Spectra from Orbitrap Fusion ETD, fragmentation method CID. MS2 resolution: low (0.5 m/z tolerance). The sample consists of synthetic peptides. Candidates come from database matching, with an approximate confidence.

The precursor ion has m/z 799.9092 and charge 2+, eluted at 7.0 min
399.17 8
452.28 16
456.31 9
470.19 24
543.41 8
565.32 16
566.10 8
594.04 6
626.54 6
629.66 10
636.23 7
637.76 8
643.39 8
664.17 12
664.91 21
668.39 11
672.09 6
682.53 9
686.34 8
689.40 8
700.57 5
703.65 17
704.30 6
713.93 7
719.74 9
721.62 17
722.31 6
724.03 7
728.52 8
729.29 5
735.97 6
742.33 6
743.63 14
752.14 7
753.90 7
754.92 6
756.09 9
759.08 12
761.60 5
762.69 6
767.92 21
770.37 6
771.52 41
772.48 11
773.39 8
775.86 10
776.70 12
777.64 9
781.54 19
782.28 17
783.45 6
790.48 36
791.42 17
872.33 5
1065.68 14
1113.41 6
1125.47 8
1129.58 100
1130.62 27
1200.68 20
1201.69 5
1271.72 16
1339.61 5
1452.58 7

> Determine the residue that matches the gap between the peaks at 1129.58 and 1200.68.
Gap 71.10: alanine (A), residue mass 71.04.

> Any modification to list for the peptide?
Yes; oxidation on M7.

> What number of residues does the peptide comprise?
Residue count: 15.

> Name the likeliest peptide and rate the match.
TPEAAPM(ox)DLNSPVLK, probability 99%

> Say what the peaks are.
399.17	b4
452.28	b5-H2O
456.31	y4
470.19	b5
543.41	y5
565.32	y10++
686.34	a7
770.37	y7
790.48	precursor-H2O++
1125.47	b11-H2O
1129.58	y10
1130.62	y10 isotope
1200.68	y11
1201.69	y11 isotope
1271.72	y12
1339.61	b13
1452.58	b14

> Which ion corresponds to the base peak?
Ion: y10. m/z: 1129.58. Corresponds to the last 10 residues (PMDLNSPVLK), charge 1+.

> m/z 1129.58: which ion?
You are looking at y10 at m/z 1129.58, which corresponds to the last 10 residues (PMDLNSPVLK), charge 1+.

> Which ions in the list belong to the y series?
y4, y5, y7, y10, y11 and y12.